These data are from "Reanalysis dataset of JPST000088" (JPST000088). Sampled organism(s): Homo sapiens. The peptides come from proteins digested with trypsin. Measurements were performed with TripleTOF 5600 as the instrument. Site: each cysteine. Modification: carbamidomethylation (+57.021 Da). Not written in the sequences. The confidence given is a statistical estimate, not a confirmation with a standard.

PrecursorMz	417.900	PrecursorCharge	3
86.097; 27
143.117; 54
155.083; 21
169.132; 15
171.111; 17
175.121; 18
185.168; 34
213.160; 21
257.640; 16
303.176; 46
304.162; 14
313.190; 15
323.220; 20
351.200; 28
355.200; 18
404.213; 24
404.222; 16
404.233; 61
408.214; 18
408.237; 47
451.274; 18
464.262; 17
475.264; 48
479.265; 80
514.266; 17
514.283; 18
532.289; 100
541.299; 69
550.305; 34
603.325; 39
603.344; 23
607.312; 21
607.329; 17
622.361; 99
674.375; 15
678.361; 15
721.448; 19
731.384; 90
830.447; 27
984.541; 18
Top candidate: GIPGPVGAAGATGAR (secure, 99%)
Calculated monoisotopic mass: 1250.6731 Da | Intensity explained: 61% | Backbone bonds with an ion: 12 of 14 | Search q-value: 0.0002 | Protein: Collagen alpha-2(I) chain (COL1A2, P08123) | Protein positions: 328-342 | Taxon: Homo sapiens | Neutral mass: 1250.678 Da
Explained peaks: {"y6": 532.289, "y9": 731.384, "PGPVGA internal": 479.265, "y13 2+": 541.299, "b5-H2O": 404.233, "a2": 143.117, "y5": 475.264, "y3": 303.176, "y7": 603.325, "y10": 830.447, "immonium L/I": 86.097, "PG internal": 155.083, "y1": 175.121, "y12": 984.541, "b2": 171.111, "y11 2+": 464.262, "y6-H2O": 514.266, "y4": 404.222, "y6-H2O 2+": 257.640, "y8": 674.375}